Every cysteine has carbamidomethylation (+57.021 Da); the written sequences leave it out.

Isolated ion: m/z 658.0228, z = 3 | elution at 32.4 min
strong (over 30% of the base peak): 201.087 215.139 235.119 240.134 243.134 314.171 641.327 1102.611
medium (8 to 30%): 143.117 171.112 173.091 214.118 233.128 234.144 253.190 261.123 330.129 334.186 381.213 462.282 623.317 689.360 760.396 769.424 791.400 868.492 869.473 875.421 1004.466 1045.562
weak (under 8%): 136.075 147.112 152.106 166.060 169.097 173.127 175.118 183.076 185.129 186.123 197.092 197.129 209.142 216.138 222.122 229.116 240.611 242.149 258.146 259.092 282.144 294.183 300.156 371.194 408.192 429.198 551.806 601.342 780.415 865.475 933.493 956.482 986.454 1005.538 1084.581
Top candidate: LEAVAEEKPHVKPYFSK, 0.99
Modifications: none
Theoretical neutral mass: 1971.0466 Da
Backbone bonds with an ion: 10 of 16
Protein: Myosin light chain kinase, smooth muscle (MYLK, Q15746)
Residues: 1797-1813
Organism: Homo sapiens
Observed mass: 1971.047 Da
Residues the ladder does not order: L1-E2, A5-K8, P9-H10, P13-Y14
Peak identities: [(136.075, "immonium Y"), (143.117, "int AV-CO"), (147.112, "y1+"), (171.112, "int AV"), (173.091, "int EA-CO"), (183.076, "int EA-H2O"), (201.087, "int EA"), (215.139, "a2+"), (233.128, "int PY-CO"), (234.144, "y2+"), (235.119, "int PH"), (240.134, "int EK-H2O"), (242.149, "int AVA"), (243.134, "b2+"), (258.146, "int EK"), (259.092, "int EE"), (261.123, "int PY"), (282.144, "int EAV-H2O"), (300.156, "int EAV"), (314.171, "b3+"), (330.129, "int AEE"), (334.186, "int PHV"), (371.194, "int EAVA"), (381.213, "y3+"), (408.192, "int PYF"), (429.198, "int VAEE"), (462.282, "int KPHV"), (551.806, "y9++"), (623.317, "y5-H2O+"), (641.327, "y5+"), (769.424, "y6+"), (780.415, "y13++"), (868.492, "y7+"), (1102.611, "y9+")]

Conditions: Source species: Homo sapiens. Sample conditions: material: skin, hip; extract: cellular fraction (NaCl/CHAPS). enzyme=trypsin. The data come from LTQ Orbitrap Velos.